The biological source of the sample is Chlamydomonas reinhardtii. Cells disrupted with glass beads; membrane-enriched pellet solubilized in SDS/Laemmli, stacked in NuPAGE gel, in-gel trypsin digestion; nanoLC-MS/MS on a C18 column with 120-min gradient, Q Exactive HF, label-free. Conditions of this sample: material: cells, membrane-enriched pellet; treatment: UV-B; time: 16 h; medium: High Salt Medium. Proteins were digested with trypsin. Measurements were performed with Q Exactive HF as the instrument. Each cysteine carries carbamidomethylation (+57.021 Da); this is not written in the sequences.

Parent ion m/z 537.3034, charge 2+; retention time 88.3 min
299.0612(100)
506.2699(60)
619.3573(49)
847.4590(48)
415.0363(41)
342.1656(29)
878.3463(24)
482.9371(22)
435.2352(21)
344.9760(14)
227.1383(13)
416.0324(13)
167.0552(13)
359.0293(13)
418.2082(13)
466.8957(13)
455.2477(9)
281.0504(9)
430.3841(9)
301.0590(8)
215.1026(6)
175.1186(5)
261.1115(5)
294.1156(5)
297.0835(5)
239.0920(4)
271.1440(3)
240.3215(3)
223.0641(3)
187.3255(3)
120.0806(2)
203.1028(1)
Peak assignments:
- y_1 +R, 175.1186
- y_3 +PY, 435.2352
- y_4 +A, 506.2699
- y_5 +L, 619.3573
- y_7 +DL, 847.4590
- b_2 +[Formyl]-VV, 227.1383
- b_3 +D, 342.1656
- b_4 +L, 455.2477
- y_3-NH3, 418.2082
- internal VD, 215.1026
Peptide: [Formyl]-VVDLLAPYR
P(correct): 85%
Precursor error: +0.5 ppm
Share of listed intensity explained: 45%
Bonds covered: 6 of 8